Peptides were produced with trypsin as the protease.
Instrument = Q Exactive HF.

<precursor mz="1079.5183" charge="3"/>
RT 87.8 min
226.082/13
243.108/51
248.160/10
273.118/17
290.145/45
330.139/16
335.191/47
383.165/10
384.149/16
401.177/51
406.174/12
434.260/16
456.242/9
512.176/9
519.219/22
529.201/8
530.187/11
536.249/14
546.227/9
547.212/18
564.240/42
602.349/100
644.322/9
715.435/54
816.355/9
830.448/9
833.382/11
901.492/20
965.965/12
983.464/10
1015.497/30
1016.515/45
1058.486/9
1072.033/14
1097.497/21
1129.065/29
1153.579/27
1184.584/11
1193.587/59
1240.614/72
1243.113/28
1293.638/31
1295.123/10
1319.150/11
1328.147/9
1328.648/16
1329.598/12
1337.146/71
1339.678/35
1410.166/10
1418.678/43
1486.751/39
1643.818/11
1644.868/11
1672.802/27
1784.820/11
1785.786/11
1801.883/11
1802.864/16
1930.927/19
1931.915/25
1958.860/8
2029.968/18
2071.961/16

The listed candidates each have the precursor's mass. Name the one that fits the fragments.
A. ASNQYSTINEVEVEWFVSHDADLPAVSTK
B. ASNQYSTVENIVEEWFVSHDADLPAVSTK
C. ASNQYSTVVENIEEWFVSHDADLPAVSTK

Option B, ASNQYSTVENIVEEWFVSHDADLPAVSTK.

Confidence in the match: 99%
Fragment matches: 243.108 (int NQ); 248.160 (y2+); 273.118 (b3+); 330.139 (int SNQ); 335.191 (y3+); 383.165 (b4-H2O+); 384.149 (b4-NH3+); 401.177 (b4+); 406.174 (int NQY); 434.260 (y4+); 456.242 (int VENI); 536.249 (a5+); 546.227 (b5-H2O+); 547.212 (b5-NH3+); 564.240 (b5+); 602.349 (y6+); 715.435 (y7+); 830.448 (y8+); 833.382 (b8-H2O+); 901.492 (y9+); 965.965 (y17++); 1015.497 (y18++); 1016.515 (y10+); 1072.033 (y19++); 1129.065 (y20++); 1153.579 (y11+); 1184.584 (y21-H2O++); 1193.587 (y21++); 1240.614 (y12+); 1243.113 (y22++); 1293.638 (y23++); 1328.147 (y24-H2O++); 1328.648 (y24-NH3++); 1337.146 (y24++); 1339.678 (y13+); 1410.166 (y25-NH3++); 1418.678 (y25++); 1486.751 (y14+); 1672.802 (y15+); 1784.820 (y16-NH3+); 1801.883 (y16+); 1930.927 (y17+); 1931.915 (y17+ M+1); 2029.968 (y18+)